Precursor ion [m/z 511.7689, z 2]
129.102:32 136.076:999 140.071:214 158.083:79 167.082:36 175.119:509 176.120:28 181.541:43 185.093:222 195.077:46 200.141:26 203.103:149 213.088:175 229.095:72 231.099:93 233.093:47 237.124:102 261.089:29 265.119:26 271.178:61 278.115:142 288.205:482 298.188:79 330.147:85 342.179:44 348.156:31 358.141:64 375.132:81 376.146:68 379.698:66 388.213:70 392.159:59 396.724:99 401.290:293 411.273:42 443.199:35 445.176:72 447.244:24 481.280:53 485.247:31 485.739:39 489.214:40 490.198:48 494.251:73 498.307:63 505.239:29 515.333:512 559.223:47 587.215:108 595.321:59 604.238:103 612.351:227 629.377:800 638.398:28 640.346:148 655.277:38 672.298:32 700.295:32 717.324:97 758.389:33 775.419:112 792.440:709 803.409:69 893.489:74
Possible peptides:
#1 ETYNNIIR: almost certain
Modifications: none
Molecular formula: C44H71N13O15
Explained intensity: 73%
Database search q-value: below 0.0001
Protein: Mucin-5AC (MUC5AC, P98088)
Protein's organism: Homo sapiens
Observed mass: 1021.523 Da
Interpreted peaks: 136.076 (Imm-Y) | 175.119 (y1) | 203.103 (a2) | 213.088 (b2-H2O) | 229.095 (NN internal) | 231.099 (b2) | 237.124 (TY-CO internal) | 265.119 (TY internal) | 271.178 (y2-NH3) | 278.115 (YN internal) | 288.205 (y2) | 342.179 (NNI internal) | 388.213 (y6-NH3++) | 392.159 (YNN internal) | 396.724 (y6++) | 401.290 (y3) | 447.244 (y7++) | 490.198 (b4-H2O) | 498.307 (y4-NH3) | 515.333 (y4) | 604.238 (b5-H2O) | 612.351 (y5-NH3) | 629.377 (y5) | 717.324 (b6-H2O) | 775.419 (y6-NH3) | 792.440 (y6) | 893.489 (y7)

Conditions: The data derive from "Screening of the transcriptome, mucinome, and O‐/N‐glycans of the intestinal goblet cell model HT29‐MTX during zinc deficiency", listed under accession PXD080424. The sample was obtained from Homo sapiens. The protein sample was treated with trypsin for digestion. Mass spectrometer Orbitrap Eclipse, fragmentation HCD.